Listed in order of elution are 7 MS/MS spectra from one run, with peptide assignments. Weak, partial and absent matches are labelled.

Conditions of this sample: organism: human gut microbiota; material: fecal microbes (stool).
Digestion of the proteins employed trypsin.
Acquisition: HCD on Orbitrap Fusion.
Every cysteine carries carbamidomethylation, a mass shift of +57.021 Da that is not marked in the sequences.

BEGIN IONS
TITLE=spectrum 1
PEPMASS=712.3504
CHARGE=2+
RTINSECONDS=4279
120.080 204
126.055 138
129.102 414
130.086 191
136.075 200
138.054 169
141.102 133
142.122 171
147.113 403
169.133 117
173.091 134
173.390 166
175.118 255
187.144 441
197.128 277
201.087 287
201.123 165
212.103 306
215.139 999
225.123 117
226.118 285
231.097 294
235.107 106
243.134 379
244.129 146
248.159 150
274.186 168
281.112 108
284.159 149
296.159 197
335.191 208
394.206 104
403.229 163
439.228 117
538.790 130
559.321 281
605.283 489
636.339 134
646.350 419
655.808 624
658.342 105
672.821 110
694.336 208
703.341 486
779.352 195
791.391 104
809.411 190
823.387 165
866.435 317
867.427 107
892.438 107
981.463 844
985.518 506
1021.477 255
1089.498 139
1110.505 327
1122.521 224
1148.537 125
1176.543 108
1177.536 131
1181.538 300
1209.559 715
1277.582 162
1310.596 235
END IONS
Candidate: no reliable match

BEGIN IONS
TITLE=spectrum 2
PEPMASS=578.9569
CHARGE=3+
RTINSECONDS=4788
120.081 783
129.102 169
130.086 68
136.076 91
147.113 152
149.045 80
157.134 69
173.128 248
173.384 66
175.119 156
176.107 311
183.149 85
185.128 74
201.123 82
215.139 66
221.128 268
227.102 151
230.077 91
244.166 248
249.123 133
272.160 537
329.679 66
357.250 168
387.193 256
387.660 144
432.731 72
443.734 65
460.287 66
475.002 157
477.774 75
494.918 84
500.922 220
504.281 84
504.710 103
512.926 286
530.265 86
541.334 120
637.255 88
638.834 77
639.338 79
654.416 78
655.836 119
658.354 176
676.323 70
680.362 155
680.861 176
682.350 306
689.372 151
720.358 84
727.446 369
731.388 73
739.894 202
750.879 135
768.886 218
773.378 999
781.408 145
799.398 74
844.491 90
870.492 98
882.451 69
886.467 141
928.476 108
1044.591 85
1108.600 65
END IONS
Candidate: FSHSGNQLDGPITALR with a sodium ion in place of a proton (+21.982 Da) (unlocalised) (low)
Peak assignments:
mz,ion
120.081,immonium F
175.119,y1
432.731,y8^2
460.287,y4
500.922,y14^3
504.710,b9^2
638.834,y12^2
639.338,y12^2 M+1
682.350,y13^2
727.446,y7
750.879,y14^2

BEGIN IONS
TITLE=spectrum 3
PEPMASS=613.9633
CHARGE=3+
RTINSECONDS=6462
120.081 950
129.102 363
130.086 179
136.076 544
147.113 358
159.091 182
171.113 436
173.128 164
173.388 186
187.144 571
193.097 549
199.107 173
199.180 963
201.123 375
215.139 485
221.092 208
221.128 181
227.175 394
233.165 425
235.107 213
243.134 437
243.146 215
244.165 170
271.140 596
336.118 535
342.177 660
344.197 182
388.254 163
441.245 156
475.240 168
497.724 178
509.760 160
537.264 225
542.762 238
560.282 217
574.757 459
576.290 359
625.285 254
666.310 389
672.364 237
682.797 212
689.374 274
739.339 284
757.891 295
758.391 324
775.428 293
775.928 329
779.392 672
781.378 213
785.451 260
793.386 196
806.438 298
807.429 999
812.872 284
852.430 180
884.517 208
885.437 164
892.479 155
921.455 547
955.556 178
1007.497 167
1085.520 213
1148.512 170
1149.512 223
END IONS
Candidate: ITFLDTPGHEAFTSM[Oxidation]R isolated at M+1 (medium)
Peak assignments:
mz,ion
120.081,immonium F
187.144,a2
215.139,b2
344.197,b3-H2O
497.724,y8^2
542.762,y10-CH4SO^2
574.757,y10^2
625.285,y11^2
682.797,y12^2
739.339,y13^2
793.386,y7-CH4SO
812.872,y14^2
1148.512,y10
1149.512,y10 M+1

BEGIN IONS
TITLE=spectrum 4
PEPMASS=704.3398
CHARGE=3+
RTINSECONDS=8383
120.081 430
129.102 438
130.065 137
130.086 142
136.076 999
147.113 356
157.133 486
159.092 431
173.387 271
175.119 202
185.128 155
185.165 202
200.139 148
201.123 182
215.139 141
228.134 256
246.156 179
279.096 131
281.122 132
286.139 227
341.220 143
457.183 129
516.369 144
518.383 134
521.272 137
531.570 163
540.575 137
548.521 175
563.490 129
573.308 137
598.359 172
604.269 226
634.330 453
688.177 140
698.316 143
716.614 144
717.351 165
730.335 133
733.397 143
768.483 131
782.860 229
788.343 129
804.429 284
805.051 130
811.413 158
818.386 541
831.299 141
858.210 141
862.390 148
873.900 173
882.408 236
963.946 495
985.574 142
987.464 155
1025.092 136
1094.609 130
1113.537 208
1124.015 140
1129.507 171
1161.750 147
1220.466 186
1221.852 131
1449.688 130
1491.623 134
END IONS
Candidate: AIYQASGSTIDWTYSQGIK with a sodium ion in place of a proton (+21.982 Da) (unlocalised) (low)
Peak assignments:
mz,ion
129.102,y1-H2O
130.086,y1-NH3
136.076,immonium Y
147.113,y1
157.133,a2
159.092,immonium W
185.128,b2
634.330,b6
730.335,y13-H2O^2
782.860,y14^2
818.386,y15^2
862.390,b9-NH3
873.900,y16-NH3^2
882.408,y16^2
963.946,y17^2
1129.507,b11

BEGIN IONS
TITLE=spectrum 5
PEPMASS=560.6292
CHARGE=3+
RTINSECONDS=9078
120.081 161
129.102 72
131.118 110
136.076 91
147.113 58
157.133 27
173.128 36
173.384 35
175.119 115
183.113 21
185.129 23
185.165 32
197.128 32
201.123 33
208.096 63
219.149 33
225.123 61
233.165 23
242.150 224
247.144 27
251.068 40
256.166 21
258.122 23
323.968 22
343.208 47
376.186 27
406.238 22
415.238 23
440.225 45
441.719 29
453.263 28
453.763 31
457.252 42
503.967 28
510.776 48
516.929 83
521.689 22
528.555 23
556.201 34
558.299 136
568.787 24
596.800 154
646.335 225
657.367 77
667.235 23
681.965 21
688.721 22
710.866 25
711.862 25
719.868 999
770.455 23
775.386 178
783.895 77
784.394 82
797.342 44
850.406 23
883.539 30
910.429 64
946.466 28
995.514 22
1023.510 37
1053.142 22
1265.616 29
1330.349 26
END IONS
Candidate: LQFVGDDLLVTNPAR with a sodium ion in place of a proton (+21.982 Da); the site is not settled (fairly high)
Peak assignments:
mz,ion
120.081,immonium F
173.128,int(VT-CO)
175.119,y1
183.113,int(VT-H2O)
201.123,int(VT)
219.149,int(FV-CO)
225.123,b2-NH3
242.150,b2
247.144,int(FV)
343.208,y3
440.225,y4-NH3
457.252,y4
510.776,y9^2
558.299,y5
596.800,y11^2
646.335,y12^2
657.367,y6
710.866,y13-H2O^2
719.868,y13^2
770.455,y7
775.386,y14-NH3^2
783.895,y14^2
784.394,y14^2 M+1
797.342,b7
883.539,y8
910.429,b8
995.514,a9
1023.510,b9

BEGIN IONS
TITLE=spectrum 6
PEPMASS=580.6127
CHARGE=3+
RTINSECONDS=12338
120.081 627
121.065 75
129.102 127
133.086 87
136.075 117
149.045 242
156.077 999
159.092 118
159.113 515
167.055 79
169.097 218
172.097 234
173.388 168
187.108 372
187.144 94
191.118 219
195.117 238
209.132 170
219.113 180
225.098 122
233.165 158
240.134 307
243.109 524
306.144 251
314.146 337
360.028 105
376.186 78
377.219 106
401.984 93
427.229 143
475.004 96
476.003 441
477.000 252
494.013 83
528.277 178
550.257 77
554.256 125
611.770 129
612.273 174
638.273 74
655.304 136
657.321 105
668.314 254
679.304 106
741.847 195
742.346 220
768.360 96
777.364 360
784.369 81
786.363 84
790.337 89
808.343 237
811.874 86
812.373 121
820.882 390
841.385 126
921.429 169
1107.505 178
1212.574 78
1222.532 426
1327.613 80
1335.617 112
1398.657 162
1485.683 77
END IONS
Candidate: VSAFIDWIEETIASH plus a sodium ion in place of a proton (+21.982 Da), site not determined (fairly high)
Peak assignments:
mz,ion
120.081,immonium F
156.077,y1
159.092,immonium W
159.113,a2
169.097,b2-H2O
187.108,b2
191.118,int(AF-CO)
219.113,int(AF)
225.098,y2-H2O
240.134,b3-H2O
243.109,y2
306.144,int(SAF)
314.146,y3
376.186,int(FID)
427.229,y4
528.277,y5
554.256,y9^2
611.770,y10^2
612.273,y10^2 M+1
668.314,y11^2
679.304,y6
741.847,y12^2
742.346,y12^2 M+1
768.360,y13-H2O^2
777.364,y13^2
790.337,y7-H2O
808.343,y7
811.874,y14-H2O^2
812.373,y14-H2O^2 M+1
820.882,y14^2
921.429,y8
1107.505,y9
1222.532,y10
1335.617,y11

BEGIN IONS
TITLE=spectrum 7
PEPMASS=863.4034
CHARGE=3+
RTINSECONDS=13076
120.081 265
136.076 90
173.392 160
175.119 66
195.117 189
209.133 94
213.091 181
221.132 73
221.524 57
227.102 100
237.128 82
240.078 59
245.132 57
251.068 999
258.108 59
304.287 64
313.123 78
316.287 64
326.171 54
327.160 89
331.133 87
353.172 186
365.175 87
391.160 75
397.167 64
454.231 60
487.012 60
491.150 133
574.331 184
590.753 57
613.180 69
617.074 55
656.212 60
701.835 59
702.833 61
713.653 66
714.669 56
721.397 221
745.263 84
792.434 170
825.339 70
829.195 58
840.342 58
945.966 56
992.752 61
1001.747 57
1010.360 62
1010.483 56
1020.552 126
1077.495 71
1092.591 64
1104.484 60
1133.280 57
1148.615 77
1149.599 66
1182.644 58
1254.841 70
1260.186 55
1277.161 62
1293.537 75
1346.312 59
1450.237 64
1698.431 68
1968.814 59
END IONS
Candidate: EQGDEDAITDAFFQDLAFGTAGLR isolated at M+1 (fairly high)
Peak assignments:
mz,ion
120.081,immonium F
175.119,y1
258.108,b2
391.160,int(FQD)
574.331,y6
656.212,b6-H2O
721.397,y7
745.263,b7
792.434,y8
840.342,b8-H2O
1020.552,y10
1148.615,y11